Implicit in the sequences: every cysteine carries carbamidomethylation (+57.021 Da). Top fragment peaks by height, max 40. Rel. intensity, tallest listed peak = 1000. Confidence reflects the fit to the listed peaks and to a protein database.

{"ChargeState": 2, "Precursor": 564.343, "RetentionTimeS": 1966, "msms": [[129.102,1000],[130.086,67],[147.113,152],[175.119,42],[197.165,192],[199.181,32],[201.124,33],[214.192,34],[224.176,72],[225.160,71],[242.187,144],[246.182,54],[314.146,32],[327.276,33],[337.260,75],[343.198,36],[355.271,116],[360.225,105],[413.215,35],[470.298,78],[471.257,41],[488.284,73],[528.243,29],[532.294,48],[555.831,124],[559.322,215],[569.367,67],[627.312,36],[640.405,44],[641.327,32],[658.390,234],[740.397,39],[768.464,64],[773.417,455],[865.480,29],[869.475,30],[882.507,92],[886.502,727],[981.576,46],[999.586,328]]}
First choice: KLIDVAQNVK [very strong]
Calculated mass: 1126.6710 Da | Intensity explained: 91% | Backbone bonds with an ion: 9 of 9 | Protein: DNA-directed RNA polymerase subunit beta' (rpoC, A0AA86AKX5) | Position in protein: 785-794 | Species: Sulfurospirillum multivorans | Observed mass: 1126.671 Da | Stretches of unproven order: none
Fragment matches: 129.102 (y1-H2O) | 886.502 (y8) | 773.417 (y7) | 999.586 (y9) | 658.390 (y6) | 559.322 (y5) | 147.113 (y1) | 242.187 (b2) | 555.831 (parent-NH3²⁺) | 355.271 (b3) | 360.225 (y3) | 882.507 (b8) | 470.298 (b4) | 337.260 (b3-H2O) | 488.284 (y4) | 224.176 (b2-H2O) | 225.160 (b2-NH3) | 569.367 (b5) | 130.086 (y1-NH3) | 768.464 (b7) | 246.182 (y2) | 981.576 (b9) | 640.405 (b6) | 471.257 (y4-NH3) | 343.198 (y3-NH3) | 413.215 (int(VAQN)) | 214.192 (a2) | 327.276 (a3) | 314.146 (int(AQN)) | 869.475 (y8-NH3) | 865.480 (b8-NH3)

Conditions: The study covers Sulfurospirillum multivorans and Sulfurospirillum cavolei NBRC 109482. Experimental condition: material: cells; extract: crude extract, short SDS gel cleanup. Proteins were digested with trypsin. The spectra come from Orbitrap Fusion, and fragmentation was by HCD.